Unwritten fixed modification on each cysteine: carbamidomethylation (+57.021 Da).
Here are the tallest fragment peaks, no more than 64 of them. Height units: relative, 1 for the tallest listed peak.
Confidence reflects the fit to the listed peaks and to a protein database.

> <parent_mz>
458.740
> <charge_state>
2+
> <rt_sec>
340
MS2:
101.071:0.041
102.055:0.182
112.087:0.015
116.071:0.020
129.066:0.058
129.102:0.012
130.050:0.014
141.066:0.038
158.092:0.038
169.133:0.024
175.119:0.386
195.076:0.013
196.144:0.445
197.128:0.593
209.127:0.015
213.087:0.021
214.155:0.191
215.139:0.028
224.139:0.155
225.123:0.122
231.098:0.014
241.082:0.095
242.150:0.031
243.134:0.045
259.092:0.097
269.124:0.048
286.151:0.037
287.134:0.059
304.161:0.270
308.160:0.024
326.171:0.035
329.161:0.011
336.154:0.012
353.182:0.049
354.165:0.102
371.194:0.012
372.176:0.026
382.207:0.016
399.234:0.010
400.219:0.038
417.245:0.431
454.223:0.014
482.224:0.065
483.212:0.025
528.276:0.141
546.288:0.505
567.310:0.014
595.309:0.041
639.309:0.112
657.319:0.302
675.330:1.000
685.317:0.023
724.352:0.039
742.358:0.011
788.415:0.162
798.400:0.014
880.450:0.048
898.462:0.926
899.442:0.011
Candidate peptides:
  QLEELER [probable]
  QIEEIER [unlikely]
  QIEELER [unlikely]
Molecular formula: C38H65N11O15 | Theoretical neutral mass: 915.4662 Da | Share of listed intensity explained: 65% | Backbone bonds with an ion: 6 of 6 | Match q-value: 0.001
Peak annotations (first sequence):
mz,ion
175.119,y1
304.161,y2
417.245,y3
546.288,y4
675.330,y5
788.415,y6
242.150,b2
371.194,b3
742.358,b6
158.092,y1-NH3
286.151,y2-H2O
287.134,y2-NH3
399.234,y3-H2O
400.219,y3-NH3
528.276,y4-H2O
657.319,y5-H2O
329.161,y5-H2O++
224.139,b2-H2O
225.123,b2-NH3
353.182,b3-H2O
354.165,b3-NH3
482.224,b4-H2O
483.212,b4-NH3
595.309,b5-H2O
724.352,b6-H2O
101.071,a1
214.155,a2
215.139,internal LE-CO
231.098,internal EE-CO
241.082,internal EE-H2O
243.134,internal LE
259.092,internal EE
372.176,internal LEE
102.055,immonium E
112.087,immonium R-NH3

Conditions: Experimental condition: material: cells. Peptides were produced with trypsin as the protease. Data were collected on Orbitrap Fusion Lumos.